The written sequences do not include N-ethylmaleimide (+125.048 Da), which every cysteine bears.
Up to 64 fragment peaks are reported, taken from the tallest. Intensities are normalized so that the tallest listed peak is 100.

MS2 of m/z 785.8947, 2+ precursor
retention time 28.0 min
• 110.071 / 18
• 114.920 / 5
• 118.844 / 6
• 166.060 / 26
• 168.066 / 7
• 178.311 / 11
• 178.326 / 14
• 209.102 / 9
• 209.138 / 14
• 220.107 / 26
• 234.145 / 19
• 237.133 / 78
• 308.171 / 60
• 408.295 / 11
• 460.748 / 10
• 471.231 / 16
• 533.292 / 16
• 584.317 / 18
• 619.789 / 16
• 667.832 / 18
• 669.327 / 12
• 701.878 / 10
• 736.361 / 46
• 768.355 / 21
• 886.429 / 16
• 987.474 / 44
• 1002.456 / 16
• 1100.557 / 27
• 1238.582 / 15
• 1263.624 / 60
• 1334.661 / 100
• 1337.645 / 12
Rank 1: VHAYLTTHDAEVSK
How sure: near certain
PTMs: none
Formula: C69H107N19O23
Precursor error: -2.5 ppm
Matched intensity: 82%
Cleavages seen: 9 of 13
Neutral mass: 1569.775 Da
Residues the ladder does not order: T7-D9, A10-E11, S13-K14
Ion assignments: 234.15 is y2; 533.29 is y5; 886.43 is y8; 987.47 is y9; 1100.56 is y10; 1263.62 is y11; 1334.66 is y12; 667.83 is y12 2+; 736.36 is y13 2+; 237.13 is b2; 308.17 is b3; 471.23 is b4; 584.32 is b5; 1238.58 is b11; 619.79 is b11 2+; 1337.65 is b12; 669.33 is b12 2+; 768.36 is y7-NH3; 209.14 is a2; 209.10 is internal HA; 110.07 is Imm-H

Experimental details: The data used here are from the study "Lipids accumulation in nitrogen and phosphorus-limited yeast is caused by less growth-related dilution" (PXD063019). Organisms in this study: Yarrowia lipolytica and Rhodotorula toruloides. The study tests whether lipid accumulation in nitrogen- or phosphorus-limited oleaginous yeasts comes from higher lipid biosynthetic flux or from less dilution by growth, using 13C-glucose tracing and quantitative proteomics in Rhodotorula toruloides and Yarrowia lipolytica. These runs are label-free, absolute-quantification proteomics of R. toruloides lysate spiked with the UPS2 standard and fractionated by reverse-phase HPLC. Experimental condition: strain: IFO0880; material: cells; method: label-free data-dependent acquisition, Orbitrap Fusion Lumos. Cleavage enzyme: trypsin. Tandem mass spectra were obtained by HCD.